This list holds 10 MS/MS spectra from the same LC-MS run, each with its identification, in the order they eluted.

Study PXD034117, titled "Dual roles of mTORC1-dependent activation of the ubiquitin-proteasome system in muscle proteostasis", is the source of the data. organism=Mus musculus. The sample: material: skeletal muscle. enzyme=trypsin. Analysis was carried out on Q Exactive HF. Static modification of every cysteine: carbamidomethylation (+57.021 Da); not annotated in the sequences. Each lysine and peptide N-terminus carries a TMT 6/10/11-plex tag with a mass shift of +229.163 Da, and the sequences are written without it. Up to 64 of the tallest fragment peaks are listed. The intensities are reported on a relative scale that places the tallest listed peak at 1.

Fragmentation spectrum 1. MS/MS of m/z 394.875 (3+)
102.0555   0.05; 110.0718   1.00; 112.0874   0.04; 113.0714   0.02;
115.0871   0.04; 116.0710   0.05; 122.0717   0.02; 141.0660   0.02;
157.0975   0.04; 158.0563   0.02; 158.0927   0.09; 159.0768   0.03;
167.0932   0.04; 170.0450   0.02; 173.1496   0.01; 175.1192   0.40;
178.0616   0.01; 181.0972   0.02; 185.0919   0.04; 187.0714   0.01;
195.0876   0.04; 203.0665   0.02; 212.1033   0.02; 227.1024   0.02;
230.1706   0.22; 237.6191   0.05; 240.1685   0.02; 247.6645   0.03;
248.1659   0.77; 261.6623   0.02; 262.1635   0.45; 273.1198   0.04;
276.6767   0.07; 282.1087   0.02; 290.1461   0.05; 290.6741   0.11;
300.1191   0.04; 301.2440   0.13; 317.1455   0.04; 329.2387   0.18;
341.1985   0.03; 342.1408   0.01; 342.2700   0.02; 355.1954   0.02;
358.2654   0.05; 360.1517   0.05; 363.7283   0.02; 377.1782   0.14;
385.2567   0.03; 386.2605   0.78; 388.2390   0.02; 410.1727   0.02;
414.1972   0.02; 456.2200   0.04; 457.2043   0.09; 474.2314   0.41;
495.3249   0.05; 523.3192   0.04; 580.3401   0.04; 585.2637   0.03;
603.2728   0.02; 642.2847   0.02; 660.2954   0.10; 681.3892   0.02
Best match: VGHGEPSDR
Match confidence: firm
Next best: none
Chemical formula: C46[13C]4H80N15[15N]O17
Observed mass: 1181.603 Da
Residues whose order the peaks leave open: none
Explained peaks: imm E at 102.0555, imm H at 110.0718, imm R-NH3 at 112.0874, internal PS-CO at 157.0975, y1-NH3 at 158.0927, internal GE-CO at 159.0768, internal GH-CO at 167.0932, y1 at 175.1192, internal PS at 185.0919, internal GE at 187.0714, internal GH at 195.0876, internal SD at 203.0665, internal EP at 227.1024, intact tag at 230.1706, y4++ at 237.6191, b3++ at 262.1635, y2-NH3 at 273.1198, internal PSD-H2O at 282.1087, y2 at 290.1461, b4++ at 290.6741, internal PSD at 300.1191, a1 at 301.2440, b1 at 329.2387, b5++ at 355.1954, a2 at 358.2654, y3-NH3 at 360.1517, y3 at 377.1782, b2 at 386.2605, y4-H2O at 456.2200, y4-NH3 at 457.2043, y4 at 474.2314, a3 at 495.3249, b3 at 523.3192, b4 at 580.3401, y5-H2O at 585.2637, y5 at 603.2728, y6-H2O at 642.2847, y6 at 660.2954

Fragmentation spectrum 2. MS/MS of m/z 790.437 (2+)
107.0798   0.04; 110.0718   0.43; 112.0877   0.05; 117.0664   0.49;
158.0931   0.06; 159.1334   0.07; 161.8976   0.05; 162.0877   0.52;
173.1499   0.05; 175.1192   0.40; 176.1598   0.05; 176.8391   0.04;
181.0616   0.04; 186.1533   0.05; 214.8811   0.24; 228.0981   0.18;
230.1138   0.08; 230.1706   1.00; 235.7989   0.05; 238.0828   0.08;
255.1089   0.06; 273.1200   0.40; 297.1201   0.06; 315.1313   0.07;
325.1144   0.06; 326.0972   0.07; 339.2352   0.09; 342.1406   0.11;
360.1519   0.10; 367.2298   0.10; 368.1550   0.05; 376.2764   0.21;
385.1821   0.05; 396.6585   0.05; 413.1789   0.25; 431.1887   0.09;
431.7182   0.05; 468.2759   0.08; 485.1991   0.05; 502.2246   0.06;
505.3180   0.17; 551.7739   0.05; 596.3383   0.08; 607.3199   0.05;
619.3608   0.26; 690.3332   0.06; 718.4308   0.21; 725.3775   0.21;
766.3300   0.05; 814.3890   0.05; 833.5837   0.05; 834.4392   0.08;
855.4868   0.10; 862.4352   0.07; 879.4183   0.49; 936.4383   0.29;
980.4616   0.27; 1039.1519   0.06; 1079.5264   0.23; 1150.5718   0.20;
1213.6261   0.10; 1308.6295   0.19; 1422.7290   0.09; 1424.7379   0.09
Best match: HTQEHVNEK
Match confidence: firm
Next best: none
Chemical formula: C62[13C]8H112N18[15N]2O21
Observed mass: 1578.859 Da
Residues whose order the peaks leave open: none
Explained peaks: imm H at 110.0718, intact tag at 230.1706, a1 at 339.2352, b1 at 367.2298, y1 at 376.2764, b5++ at 431.7182, b2 at 468.2759, y2 at 505.3180, b3 at 596.3383, y8++ at 607.3199, y3 at 619.3608, y4 at 718.4308, b4 at 725.3775, a5 at 834.4392, y5 at 855.4868, b5 at 862.4352, y8 at 1213.6261

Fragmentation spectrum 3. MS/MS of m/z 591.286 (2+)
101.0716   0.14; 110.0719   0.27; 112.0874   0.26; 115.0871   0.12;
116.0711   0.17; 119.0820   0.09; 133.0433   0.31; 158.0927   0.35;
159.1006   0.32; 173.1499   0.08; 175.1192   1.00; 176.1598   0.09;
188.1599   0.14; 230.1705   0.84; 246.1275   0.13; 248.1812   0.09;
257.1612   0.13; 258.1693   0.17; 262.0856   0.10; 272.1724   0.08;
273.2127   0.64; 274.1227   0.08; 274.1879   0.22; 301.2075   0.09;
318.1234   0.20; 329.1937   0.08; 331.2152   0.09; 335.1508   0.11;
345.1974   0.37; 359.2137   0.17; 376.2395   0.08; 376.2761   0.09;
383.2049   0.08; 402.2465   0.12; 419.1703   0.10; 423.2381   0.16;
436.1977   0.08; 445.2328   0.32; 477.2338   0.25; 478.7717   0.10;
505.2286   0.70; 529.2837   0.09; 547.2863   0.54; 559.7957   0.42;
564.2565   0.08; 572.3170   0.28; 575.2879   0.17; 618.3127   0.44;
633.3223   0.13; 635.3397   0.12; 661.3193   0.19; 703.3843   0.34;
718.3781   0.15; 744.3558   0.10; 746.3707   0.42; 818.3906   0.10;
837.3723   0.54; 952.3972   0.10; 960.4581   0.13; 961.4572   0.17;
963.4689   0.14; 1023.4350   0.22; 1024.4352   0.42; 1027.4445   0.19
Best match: DCLQTCR
Match confidence: firm
Next best: none
Chemical formula: C43[13C]4H81N14[15N]O16S2
Observed mass: 1180.557 Da
Residues whose order the peaks leave open: none
Explained peaks: imm Q at 101.0716, imm R-NH3 at 112.0874, imm C(cam) at 133.0433, y1-NH3 at 158.0927, y1 at 175.1192, intact tag at 230.1705, y2-NH3 at 318.1234, y2 at 335.1508, b1 at 345.1974, y3-NH3 at 419.1703, y3 at 436.1977, a2 at 477.2338, b2 at 505.2286, y4 at 564.2565, b3 at 618.3127, a4 at 718.3781, b4 at 746.3707, y6 at 837.3723

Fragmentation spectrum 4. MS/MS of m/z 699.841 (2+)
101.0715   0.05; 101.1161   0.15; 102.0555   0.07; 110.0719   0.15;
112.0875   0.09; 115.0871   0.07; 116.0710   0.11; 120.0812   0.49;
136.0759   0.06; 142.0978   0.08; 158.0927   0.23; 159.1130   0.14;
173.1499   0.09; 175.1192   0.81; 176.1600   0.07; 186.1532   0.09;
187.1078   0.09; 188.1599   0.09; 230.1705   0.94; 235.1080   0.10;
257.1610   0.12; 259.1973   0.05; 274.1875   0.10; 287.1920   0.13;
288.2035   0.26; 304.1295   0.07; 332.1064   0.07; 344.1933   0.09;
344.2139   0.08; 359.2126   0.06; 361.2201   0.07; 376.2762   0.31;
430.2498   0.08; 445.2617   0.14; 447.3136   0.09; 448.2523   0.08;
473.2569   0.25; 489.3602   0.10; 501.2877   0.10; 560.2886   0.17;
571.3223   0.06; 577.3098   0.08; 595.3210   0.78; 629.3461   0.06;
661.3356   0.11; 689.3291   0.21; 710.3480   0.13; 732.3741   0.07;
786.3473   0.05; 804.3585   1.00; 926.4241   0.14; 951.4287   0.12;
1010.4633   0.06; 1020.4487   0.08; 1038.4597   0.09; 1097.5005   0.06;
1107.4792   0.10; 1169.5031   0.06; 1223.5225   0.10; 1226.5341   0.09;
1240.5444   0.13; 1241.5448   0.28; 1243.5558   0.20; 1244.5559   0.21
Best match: GGESEDFSSVR
Match confidence: firm
Next best: none
Chemical formula: C55[13C]4H92N15[15N]O23
Observed mass: 1397.667 Da
Residues whose order the peaks leave open: none
Explained peaks: imm E at 102.0555, imm R-NH3 at 112.0875, imm F at 120.0812, y1-NH3 at 158.0927, internal SV-CO at 159.1130, y1 at 175.1192, internal SV at 187.1078, intact tag at 230.1705, internal FS at 235.1080, y2-NH3 at 257.1610, a1 at 259.1973, y2 at 274.1875, b1 at 287.1920, y3-NH3 at 344.1933, b2 at 344.2139, y3 at 361.2201, a3 at 445.2617, y4 at 448.2523, b3 at 473.2569, b4 at 560.2886, y5-H2O at 577.3098, y5 at 595.3210, a5 at 661.3356, b5 at 689.3291, y6 at 710.3480, b6-H2O at 786.3473, b6 at 804.3585, y8 at 926.4241, b7 at 951.4287, a8 at 1010.4633, b8-H2O at 1020.4487, b8 at 1038.4597, b9-H2O at 1107.4792

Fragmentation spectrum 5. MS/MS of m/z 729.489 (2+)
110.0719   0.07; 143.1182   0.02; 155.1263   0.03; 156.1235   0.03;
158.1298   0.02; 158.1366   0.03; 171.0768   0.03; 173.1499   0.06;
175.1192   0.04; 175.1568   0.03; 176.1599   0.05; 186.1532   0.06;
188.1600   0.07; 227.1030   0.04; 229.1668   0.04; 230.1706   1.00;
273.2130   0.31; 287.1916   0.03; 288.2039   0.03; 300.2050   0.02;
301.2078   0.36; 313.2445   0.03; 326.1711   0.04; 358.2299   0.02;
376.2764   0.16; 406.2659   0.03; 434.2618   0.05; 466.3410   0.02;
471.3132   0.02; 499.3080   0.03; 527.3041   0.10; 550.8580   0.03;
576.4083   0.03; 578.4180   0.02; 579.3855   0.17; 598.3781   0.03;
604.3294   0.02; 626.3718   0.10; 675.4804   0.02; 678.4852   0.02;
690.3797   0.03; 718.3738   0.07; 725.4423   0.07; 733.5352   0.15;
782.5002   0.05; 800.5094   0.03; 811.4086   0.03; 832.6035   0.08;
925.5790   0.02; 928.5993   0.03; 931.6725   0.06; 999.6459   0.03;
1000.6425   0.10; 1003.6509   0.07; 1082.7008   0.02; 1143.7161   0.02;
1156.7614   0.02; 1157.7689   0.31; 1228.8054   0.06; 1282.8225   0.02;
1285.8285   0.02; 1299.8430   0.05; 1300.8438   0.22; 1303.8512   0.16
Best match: APEVVKK
Match confidence: firm
Next best: none
Chemical formula: C59[13C]12H123N12[15N]3O16
Observed mass: 1456.963 Da
Residues whose order the peaks leave open: P2-E3
Explained peaks: intact tag at 230.1706, a1 at 273.2130, b1 at 301.2078, internal PEV at 326.1711, y1 at 376.2764, y4++ at 466.3410, a3 at 499.3080, b3 at 527.3041, y6++ at 579.3855, a4 at 598.3781, b4 at 626.3718, b5 at 725.4423, y2 at 733.5352, internal PEVVK at 782.5002, y3 at 832.6035, y4 at 931.6725, b6 at 1082.7008, y6 at 1157.7689

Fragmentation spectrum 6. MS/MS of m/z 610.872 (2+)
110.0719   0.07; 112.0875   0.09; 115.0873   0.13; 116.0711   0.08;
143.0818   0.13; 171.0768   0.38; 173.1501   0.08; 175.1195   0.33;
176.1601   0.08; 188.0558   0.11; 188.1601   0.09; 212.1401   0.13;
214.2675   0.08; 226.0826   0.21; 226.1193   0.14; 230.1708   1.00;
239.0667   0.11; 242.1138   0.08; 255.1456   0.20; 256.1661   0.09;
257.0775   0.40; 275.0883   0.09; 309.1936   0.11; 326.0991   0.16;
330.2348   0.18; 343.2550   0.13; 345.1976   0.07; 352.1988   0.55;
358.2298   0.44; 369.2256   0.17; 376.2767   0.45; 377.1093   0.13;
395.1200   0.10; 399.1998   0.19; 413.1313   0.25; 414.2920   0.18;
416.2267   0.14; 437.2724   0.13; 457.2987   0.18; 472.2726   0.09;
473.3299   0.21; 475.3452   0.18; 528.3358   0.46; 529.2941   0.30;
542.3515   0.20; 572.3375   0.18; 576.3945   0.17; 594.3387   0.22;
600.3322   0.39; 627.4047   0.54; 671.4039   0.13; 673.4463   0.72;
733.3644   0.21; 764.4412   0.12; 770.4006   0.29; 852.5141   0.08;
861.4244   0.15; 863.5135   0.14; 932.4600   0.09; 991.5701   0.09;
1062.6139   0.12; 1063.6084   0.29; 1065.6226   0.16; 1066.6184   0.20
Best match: QVAVPQPPR
Match confidence: firm
Next best: none
Chemical formula: C52[13C]4H94N15[15N]O14
Observed mass: 1219.729 Da
Residues whose order the peaks leave open: P5-Q6
Explained peaks: imm R-NH3 at 112.0875, y1 at 175.1195, intact tag at 230.1708, y2-NH3 at 255.1456, a1 at 330.2348, y3-NH3 at 352.1988, b1 at 358.2298, y3 at 369.2256, b2 at 457.2987, b3 at 528.3358, y5 at 594.3387, b4 at 627.4047, y7 at 764.4412, b6 at 852.5141, y8 at 863.5135

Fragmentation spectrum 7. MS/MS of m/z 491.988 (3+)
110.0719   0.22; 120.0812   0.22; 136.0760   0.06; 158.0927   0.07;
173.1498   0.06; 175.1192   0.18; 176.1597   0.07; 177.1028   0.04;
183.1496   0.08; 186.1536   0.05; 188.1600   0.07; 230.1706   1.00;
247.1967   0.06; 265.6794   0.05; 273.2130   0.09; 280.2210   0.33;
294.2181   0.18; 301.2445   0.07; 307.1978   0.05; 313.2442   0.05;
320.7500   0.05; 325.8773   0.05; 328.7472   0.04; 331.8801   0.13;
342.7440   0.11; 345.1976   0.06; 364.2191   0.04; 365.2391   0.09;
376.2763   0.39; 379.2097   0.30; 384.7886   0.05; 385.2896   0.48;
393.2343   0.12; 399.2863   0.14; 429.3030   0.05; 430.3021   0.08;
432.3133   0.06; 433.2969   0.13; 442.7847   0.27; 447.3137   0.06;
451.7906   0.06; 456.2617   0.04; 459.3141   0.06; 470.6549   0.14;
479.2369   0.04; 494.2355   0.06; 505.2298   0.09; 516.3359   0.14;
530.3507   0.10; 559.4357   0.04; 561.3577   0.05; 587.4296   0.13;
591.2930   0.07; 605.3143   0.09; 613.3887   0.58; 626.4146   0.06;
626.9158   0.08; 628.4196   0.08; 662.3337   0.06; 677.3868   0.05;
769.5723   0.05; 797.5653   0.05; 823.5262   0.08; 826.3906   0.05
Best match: KPIPGM(ox)K
Match confidence: good
Next best: none
Chemical formula: C59[13C]12H123N12[15N]3O15S
Observed mass: 1472.942 Da
Residues whose order the peaks leave open: P4-M6
Explained peaks: intact tag at 230.1706, b1++ at 294.2181, b2++ at 342.7440, y1 at 376.2763, b3++ at 399.2863, y2-CH4SO at 459.3141, prec-CH4SO+++ at 470.6549, y3-CH4SO at 516.3359, a1 at 559.4357, b1 at 587.4296, y4-CH4SO at 613.3887, y4 at 677.3868, a3 at 769.5723, b3 at 797.5653, y6-CH4SO at 823.5262

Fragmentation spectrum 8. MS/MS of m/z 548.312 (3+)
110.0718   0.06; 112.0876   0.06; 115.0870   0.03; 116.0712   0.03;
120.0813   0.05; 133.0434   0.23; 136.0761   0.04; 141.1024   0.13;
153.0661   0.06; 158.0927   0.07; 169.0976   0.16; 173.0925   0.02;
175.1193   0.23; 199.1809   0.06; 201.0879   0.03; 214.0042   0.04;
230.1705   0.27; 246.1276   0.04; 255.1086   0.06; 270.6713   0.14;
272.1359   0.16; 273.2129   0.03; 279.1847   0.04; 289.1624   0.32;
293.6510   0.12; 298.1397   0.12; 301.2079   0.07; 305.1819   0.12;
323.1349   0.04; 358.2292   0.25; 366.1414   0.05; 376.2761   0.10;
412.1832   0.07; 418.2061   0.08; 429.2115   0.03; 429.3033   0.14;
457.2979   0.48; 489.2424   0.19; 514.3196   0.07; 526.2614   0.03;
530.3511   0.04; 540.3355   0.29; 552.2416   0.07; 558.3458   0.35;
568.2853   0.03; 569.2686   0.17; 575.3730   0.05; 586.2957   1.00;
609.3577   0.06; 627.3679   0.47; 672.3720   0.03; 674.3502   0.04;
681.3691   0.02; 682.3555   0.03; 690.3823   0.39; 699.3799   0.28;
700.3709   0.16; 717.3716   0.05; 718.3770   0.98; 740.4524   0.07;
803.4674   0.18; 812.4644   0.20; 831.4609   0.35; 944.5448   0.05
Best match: AGVTCIILPAENR
Match confidence: firm
Next best: none
Chemical formula: C68[13C]4H124N19[15N]O21S
Observed mass: 1641.914 Da
Residues whose order the peaks leave open: none
Explained peaks: imm R-NH3 at 112.0876, imm C(cam) at 133.0434, internal PA-CO at 141.1024, y1-NH3 at 158.0927, internal PA at 169.0976, internal AE-CO at 173.0925, y1 at 175.1193, internal AE at 201.0879, intact tag at 230.1705, y2-NH3 at 272.1359, a1 at 273.2129, y2 at 289.1624, y5++ at 293.6510, internal PAE at 298.1397, b1 at 301.2079, b2 at 358.2292, internal PAEN at 412.1832, y3 at 418.2061, a3 at 429.3033, b3 at 457.2979, y4 at 489.2424, a4 at 530.3511, b4-H2O at 540.3355, b4 at 558.3458, y5-H2O at 568.2853, y5-NH3 at 569.2686, y5 at 586.2957, y6-H2O at 681.3691, y6-NH3 at 682.3555, a5 at 690.3823, y6 at 699.3799, b5-H2O at 700.3709, b5 at 718.3770, a6 at 803.4674, y7 at 812.4644, b6 at 831.4609, b7 at 944.5448

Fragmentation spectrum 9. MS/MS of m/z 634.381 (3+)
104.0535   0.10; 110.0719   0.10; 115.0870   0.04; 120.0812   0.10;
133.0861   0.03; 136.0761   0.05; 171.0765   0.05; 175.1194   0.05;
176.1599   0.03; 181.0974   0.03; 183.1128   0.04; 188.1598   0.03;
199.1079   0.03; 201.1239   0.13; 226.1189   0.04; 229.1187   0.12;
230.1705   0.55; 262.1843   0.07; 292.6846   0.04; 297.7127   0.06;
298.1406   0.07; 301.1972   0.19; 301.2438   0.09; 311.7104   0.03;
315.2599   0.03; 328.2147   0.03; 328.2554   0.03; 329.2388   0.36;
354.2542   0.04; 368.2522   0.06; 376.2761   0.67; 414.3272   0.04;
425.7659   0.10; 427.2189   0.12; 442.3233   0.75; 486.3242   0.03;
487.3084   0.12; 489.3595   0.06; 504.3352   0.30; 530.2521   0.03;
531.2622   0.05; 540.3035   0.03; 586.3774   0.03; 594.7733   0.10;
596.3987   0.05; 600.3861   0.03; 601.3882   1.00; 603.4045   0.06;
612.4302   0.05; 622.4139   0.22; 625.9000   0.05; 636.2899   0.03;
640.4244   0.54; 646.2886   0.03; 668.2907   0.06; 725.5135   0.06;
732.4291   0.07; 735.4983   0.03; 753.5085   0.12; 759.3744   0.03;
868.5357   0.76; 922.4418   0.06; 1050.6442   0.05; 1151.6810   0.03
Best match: VLPTIDLSTMPQK
Match confidence: firm
Next best: none
Chemical formula: C80[13C]8H151N17[15N]2O24S
Observed mass: 1900.121 Da
Residues whose order the peaks leave open: P3-T4, L7-T9
Explained peaks: imm M at 104.0535, internal PT-H2O at 181.0974, internal LS-H2O at 183.1128, internal PT at 199.1079, internal LS at 201.1239, internal PQ at 226.1189, internal ID at 229.1187, intact tag at 230.1705, y3-NH3++ at 292.6846, y3++ at 301.1972, a1 at 301.2438, b1 at 329.2388, y1 at 376.2761, a2 at 414.3272, internal PTID at 427.2189, b2 at 442.3233, y2-H2O at 486.3242, y2-NH3 at 487.3084, y2 at 504.3352, internal PTIDL at 540.3035, y3 at 601.3882, a4 at 612.4302, b4-H2O at 622.4139, b4 at 640.4244, a5 at 725.5135, y4 at 732.4291, b5-H2O at 735.4983, b5 at 753.5085, b6 at 868.5357, b8-H2O at 1050.6442, b9-H2O at 1151.6810

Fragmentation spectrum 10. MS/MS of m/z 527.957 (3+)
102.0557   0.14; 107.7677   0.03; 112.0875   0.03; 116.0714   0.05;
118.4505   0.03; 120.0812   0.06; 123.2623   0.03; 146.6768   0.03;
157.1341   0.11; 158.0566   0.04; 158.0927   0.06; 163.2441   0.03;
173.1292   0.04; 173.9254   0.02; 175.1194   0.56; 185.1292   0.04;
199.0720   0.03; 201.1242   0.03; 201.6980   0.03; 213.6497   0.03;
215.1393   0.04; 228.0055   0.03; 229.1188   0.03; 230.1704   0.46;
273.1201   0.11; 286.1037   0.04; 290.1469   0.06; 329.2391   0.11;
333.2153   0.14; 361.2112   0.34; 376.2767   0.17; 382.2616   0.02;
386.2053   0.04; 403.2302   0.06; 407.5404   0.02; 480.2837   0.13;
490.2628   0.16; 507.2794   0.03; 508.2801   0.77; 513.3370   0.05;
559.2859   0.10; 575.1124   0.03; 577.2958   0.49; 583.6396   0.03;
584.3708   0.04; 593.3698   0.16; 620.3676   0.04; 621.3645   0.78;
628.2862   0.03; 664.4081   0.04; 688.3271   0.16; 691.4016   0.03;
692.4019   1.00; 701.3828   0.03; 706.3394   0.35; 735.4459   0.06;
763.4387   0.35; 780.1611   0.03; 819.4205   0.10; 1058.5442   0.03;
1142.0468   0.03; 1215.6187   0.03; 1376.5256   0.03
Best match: MFLAALESSLDR
Match confidence: firm
Next best: none
Chemical formula: C67[13C]4H117N16[15N]O21S
Observed mass: 1580.849 Da
Residues whose order the peaks leave open: none
Explained peaks: imm E at 102.0557, imm R-NH3 at 112.0875, imm F at 120.0812, internal LA-CO at 157.1341, y1-NH3 at 158.0927, internal SL-CO at 173.1292, y1 at 175.1194, internal LA at 185.1292, internal SL at 201.1242, internal LD at 229.1188, intact tag at 230.1704, y2-NH3 at 273.1201, y2 at 290.1469, a1 at 333.2153, b1 at 361.2112, y3-NH3 at 386.2053, y3 at 403.2302, a2 at 480.2837, y4 at 490.2628, b2 at 508.2801, y5-H2O at 559.2859, y5 at 577.2958, a3 at 593.3698, b3 at 621.3645, a4 at 664.4081, y6-H2O at 688.3271, b4 at 692.4019, y6 at 706.3394, a5 at 735.4459, b5 at 763.4387, y7 at 819.4205